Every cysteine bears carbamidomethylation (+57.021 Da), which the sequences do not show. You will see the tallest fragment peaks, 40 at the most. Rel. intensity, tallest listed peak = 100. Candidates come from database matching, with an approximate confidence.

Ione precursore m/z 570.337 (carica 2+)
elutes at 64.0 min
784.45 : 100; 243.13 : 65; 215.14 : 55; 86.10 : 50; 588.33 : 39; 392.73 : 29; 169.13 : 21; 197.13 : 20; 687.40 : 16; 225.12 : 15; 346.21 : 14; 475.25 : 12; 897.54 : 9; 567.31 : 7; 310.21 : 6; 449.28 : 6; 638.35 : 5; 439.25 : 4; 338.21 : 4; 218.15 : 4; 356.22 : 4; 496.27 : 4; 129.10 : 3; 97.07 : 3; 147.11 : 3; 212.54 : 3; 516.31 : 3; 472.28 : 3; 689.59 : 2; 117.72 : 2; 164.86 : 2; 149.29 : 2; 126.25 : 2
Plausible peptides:
- ELLPVLEGAAK	near certain
Mods: none
Chemical formula: C52H90N12O16
Monoisotopic mass: 1138.6598 Da
Matched intensity: 95%
Bonds covered: 8 of 10
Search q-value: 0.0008
Source protein: Chaperonin GroEL (groEL, A0A1R1JRB9)
Location: 232-242
Residues the ladder does not order: E1-L2, G8-A9
Matched peaks:
784.45,y8
243.13,b2
215.14,a2
86.10,immonium L/I
588.33,y6
392.73,y8++
169.13,internal PV-CO
197.13,internal PV
687.40,y7
225.12,b2-H2O
346.21,y4
475.25,y5
897.54,y9
567.31,internal PVLEGA
310.21,internal LPV
449.28,y9++
439.25,internal PVLE
338.21,b3-H2O
218.15,y2
356.22,b3
496.27,internal PVLEG
129.10,y1-H2O
147.11,y1

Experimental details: Species listed for the study: Pseudomonas aeruginosa and Achromobacter xylosoxidans. Peptides were generated by digestion with trypsin. Note that the instrument was Q Exactive HF.